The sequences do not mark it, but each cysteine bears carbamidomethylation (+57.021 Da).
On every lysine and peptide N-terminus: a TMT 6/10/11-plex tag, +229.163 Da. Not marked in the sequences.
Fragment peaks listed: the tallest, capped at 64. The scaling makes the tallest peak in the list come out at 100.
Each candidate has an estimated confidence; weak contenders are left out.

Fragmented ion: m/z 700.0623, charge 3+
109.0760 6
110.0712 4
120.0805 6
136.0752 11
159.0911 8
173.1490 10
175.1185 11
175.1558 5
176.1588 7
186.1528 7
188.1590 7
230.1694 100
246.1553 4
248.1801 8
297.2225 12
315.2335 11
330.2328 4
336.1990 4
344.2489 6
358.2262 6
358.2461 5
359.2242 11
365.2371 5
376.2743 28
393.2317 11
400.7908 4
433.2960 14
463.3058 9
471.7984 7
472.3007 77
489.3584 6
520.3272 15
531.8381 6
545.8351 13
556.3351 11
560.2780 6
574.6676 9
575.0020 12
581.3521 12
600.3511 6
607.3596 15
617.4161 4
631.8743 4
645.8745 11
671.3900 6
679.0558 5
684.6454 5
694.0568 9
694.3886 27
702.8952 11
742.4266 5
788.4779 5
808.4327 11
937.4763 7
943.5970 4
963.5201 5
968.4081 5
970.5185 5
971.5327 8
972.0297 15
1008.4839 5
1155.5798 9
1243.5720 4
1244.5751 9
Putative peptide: QKLDFAENSSGSK, probability 99%
Calculated monoisotopic mass: 2097.1675 Da
Error: -1.1 ppm
Intensity explained: 54%
Cleavages seen: 11 of 12
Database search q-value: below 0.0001
Source protein: Proliferation marker protein Ki-67 (Mki67, E9PVX6)
Explained peaks: 120.0805 Imm-F, 230.1694 whole tag, 330.2328 a1, 358.2262 b1, 358.2461 b2^2, 376.2743 y1, 463.3058 y2, 472.3007 b4^2, 520.3272 y3, 545.8351 b5^2, 581.3521 b6^2, 607.3596 y4, 645.8745 b7^2, 694.0568 precursor-H2O^3, 694.3886 y5, 702.8952 b8^2, 808.4327 y6, 937.4763 y7, 943.5970 b4, 1155.5798 y9

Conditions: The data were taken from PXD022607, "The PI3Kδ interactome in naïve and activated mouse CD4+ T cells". Taxonomy: Mus musculus. Sample details: material: CD4+ T cell blasts; extract: streptavidin affinity purification; mixed: p110δ-AviTag vs control pull-down, unstimulated vs TCR-stimulated. Proteins were cut into peptides with trypsin. Fragmentation: HCD; instrument: Q Exactive Plus.